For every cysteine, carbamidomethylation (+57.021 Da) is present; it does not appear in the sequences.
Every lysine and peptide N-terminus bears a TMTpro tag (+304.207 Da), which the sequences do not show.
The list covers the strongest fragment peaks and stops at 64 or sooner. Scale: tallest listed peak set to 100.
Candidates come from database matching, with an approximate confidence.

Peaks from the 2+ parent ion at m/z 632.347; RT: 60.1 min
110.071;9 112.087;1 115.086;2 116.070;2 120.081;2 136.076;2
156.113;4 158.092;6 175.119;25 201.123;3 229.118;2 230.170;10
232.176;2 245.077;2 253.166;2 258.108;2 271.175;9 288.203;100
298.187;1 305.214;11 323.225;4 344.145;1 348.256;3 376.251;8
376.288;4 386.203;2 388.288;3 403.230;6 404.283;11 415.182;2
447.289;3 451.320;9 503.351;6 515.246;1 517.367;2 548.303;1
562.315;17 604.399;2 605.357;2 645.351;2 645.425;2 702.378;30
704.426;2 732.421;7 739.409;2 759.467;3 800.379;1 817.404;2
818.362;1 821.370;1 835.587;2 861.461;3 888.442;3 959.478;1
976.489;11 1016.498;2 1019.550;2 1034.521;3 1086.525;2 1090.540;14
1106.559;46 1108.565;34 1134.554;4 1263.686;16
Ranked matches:
- AADAVEDLR | near certain
Elemental formula: C47[13C]7H91N13[15N]2O19
Cleavages seen: 7 of 8
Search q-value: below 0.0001
Order not shown by the fragments: A4-V5
Peaks accounted for:
| m/z | ion |
|---|---|
| 175.119 | y1 |
| 288.203 | y2 |
| 403.230 | y3 |
| 702.378 | y6 |
| 817.404 | y7 |
| 888.442 | y8 |
| 376.251 | b1 |
| 447.289 | b2 |
| 562.315 | b3 |
| 732.421 | b5 |
| 861.461 | b6 |
| 976.489 | b7 |
| 158.092 | y1-17 |
| 271.175 | y2-17 |
| 386.203 | y3-17 |
| 515.246 | y4-17 |
| 800.379 | y7-17 |
| 348.256 | a1 |
| 704.426 | a5 |
| 1263.686 | p |
| 201.123 | internal VE-28 |
| 229.118 | internal VE |
| 245.077 | internal ED |
| 258.108 | internal ADA |
| 344.145 | internal VED |
| 415.182 | internal DAVE |
| 112.087 | immonium R-17 |
| 305.214 | intact tag |

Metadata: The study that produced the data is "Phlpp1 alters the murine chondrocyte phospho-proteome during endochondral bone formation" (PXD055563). The sample was sourced from Mus musculus. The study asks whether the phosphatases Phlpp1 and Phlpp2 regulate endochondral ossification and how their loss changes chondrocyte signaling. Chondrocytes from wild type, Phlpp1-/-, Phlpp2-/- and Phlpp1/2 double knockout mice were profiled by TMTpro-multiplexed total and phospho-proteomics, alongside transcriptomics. Sample conditions: material: chondrocytes; extract: total protein (unenriched); fraction: 09. The proteins underwent trypsin digestion. Instrument for these spectra: Orbitrap Fusion Lumos.